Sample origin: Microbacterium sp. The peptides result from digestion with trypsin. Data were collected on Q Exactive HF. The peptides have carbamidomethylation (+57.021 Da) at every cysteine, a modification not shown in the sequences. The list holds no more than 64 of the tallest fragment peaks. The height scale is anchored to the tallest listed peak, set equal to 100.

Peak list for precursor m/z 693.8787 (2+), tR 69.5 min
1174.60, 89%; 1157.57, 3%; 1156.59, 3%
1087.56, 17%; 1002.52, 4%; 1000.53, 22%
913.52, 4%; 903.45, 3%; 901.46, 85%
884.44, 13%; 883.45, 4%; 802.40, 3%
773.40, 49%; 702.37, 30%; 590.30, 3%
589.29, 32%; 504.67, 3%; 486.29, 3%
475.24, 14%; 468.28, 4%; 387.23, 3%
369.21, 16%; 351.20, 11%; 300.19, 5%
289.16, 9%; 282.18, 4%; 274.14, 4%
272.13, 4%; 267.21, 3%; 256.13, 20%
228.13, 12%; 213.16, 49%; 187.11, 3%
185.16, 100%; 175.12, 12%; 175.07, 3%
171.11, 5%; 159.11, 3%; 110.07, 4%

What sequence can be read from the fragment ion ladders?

Precursor at m/z 693.8787 and 2+, hence neutral mass 1385.743 Da.

Beginning at water plus a proton (19.018), read the y ions from the C-terminus:
y1 175.12: +156.10 = R
y2 289.16: +114.04 = N
y3 475.24: +186.08 = W
y4 589.29: +114.05 = N
y5 702.37: +113.08 = L/I
y6 773.40: +71.03 = A
y7 901.46: +128.06 = Q
y8 1000.53: +99.07 = V
y9 1087.56: +87.03 = S
y10 1174.60: +87.04 = S
Subtract the last y ion from the whole peptide (MH+): 212.15 = a gap consistent with L/I + V

b ions read from the N-terminal end; the starting point is a proton (1.007):
b2 213.16: +212.15 = a gap consistent with L/I + V
b3 300.19: +87.03 = S
b4 387.23: +87.04 = S
b5 486.29: +99.06 = V

From these steps alone: [212.15]SSVQALNWNR. L is written for L/I.

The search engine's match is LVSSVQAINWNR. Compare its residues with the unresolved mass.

LV weighs 212.152, for the gap of 212.15.
Whole peptide: calculated 1385.742 Da, measured 1385.743.

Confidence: 99%
Assignments: y1 (175.12); y2 (289.16); y3 (475.24); y4 (589.29); y5 (702.37); y6 (773.40); y7 (901.46); y8 (1000.53); y9 (1087.56); y10 (1174.60); b2 (213.16); b3 (300.19); b4 (387.23); b5 (486.29); y2-NH3 (272.13); y7-NH3 (884.44); y10-H2O (1156.59); y10-NH3 (1157.57); b3-H2O (282.18); b4-H2O (369.21); b5-H2O (468.28); a2 (185.16); VS-CO internal (159.11); SS internal (175.07); VS internal (187.11); VQ internal (228.13); VSS-H2O internal (256.13); VSS internal (274.14)